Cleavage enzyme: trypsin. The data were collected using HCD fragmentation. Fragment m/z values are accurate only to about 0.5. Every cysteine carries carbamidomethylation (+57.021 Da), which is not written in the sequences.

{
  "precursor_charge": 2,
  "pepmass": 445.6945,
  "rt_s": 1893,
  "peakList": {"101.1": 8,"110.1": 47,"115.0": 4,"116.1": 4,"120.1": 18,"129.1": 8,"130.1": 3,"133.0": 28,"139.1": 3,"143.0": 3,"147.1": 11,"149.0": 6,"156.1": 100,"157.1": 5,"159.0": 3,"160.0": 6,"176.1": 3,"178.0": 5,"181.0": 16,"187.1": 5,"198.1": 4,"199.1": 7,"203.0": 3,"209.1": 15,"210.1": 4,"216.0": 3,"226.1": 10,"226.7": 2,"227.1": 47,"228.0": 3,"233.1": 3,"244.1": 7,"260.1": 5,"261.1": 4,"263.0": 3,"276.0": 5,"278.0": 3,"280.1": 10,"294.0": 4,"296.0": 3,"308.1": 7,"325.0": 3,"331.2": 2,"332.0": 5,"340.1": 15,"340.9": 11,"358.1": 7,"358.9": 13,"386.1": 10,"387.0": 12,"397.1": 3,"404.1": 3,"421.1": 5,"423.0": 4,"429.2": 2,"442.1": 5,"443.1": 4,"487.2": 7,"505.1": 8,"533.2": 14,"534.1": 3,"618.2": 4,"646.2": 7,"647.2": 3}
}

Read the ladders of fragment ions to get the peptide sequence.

The neutral mass is 889.374 Da for the 2+ precursor at m/z 445.6945.

Take water plus a proton (19.018) as the start and read the y series from the C-terminus:
y1 156.1: +137.1 = H
y2 227.1: +71.0 = A
y3 340.1: +113.0 = L/I
y4 487.2: +147.1 = F
Taking the last y ion from MH+ leaves 403.2 = residues not identified by this step

The b series is read from the N-terminus and starts from a proton (1.007):
b2 244.1: +243.1 = a gap consistent with D + K/Q, or E + N, or G + W, or R + S
b3 404.1: +160.0 = C(+57.02)

These steps get as far as {243.1}CFLAH, leaving the gaps open. Any L could be I.

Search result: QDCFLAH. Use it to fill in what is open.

243.1: QD, 243.086 by calculation
Total: 889.375 Da calculated, 889.374 Da from the precursor.

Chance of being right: 99%
Fragment matches: y1 +H (156.1), y2 +A (227.1), y3 +L (340.1), y4 +F (487.2), b2 +QD (244.1), b3 +C (404.1), y2-H2O (209.1), b2-H2O (226.1), b3-H2O (386.1), b3-NH3 (387.0), b4-H2O (533.2), b5-H2O (646.2), a1 (101.1), a2 (216.0), immonium H (110.1), immonium F (120.1)